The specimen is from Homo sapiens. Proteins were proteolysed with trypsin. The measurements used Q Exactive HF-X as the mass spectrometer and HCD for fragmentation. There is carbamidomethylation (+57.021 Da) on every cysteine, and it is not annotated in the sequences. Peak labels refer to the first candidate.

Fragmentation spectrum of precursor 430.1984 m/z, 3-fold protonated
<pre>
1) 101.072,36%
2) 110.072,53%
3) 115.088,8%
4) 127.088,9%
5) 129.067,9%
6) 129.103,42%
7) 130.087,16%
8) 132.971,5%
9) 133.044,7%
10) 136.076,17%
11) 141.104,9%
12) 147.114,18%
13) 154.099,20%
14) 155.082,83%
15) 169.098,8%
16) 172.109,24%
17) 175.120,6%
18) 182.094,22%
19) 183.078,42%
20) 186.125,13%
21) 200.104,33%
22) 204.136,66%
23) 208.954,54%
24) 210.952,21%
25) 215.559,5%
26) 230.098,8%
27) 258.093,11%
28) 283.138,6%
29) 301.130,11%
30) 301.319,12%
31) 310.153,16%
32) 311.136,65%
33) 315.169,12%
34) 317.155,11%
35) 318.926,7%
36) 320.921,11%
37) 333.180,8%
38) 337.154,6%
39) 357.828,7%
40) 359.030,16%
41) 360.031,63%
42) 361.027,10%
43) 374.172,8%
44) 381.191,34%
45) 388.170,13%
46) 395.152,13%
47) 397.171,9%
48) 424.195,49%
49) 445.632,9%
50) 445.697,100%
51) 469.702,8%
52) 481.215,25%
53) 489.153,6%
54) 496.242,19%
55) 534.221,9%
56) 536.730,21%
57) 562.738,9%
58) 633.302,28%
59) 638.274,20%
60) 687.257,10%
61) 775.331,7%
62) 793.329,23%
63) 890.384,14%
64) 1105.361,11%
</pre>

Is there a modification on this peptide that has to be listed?
Modifications to report: none.

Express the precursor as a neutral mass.
In daltons, 1287.573, from (m/z − 1.00728) × 3.

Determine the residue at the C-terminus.
Lysine [K].

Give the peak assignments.
147.114 y1 +K
204.136 y2 +G
333.180 y3 +E
633.302 y5 +HY
317.155 y5^2
890.384 y7 +PC
445.697 y7^2
481.215 y8^2 +A
200.104 b2 +QA
397.171 b7^2
129.103 y1-H2O
130.087 y1-NH3
186.125 y2-H2O
315.169 y3-H2O
536.730 y9-NH3^2
182.094 b2-H2O
183.078 b2-NH3
310.153 b3-H2O
311.136 b3-NH3
381.191 b4-H2O
638.274 b6-H2O
775.331 b7-H2O
388.170 b7-H2O^2
469.702 b8-H2O^2
534.221 b9-H2O^2
562.738 b10-H2O^2
101.072 a1
172.109 a2
424.195 precursor-H2O^3
141.104 AP-CO internal
169.098 AP internal
230.098 PC-CO internal
258.093 PC internal
301.130 HY internal
395.152 PCH internal
687.257 PCHYE internal
110.072 imm H
133.044 imm C(cam)
136.076 imm Y

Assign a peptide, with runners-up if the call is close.
QAQAPCHYEGK (0.99)

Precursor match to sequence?
Theoretical m/z = 430.1961, thus error = +5.2 ppm.

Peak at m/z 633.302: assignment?
m/z 633.302: y5, the last 5 residues (HYEGK), charge 1+.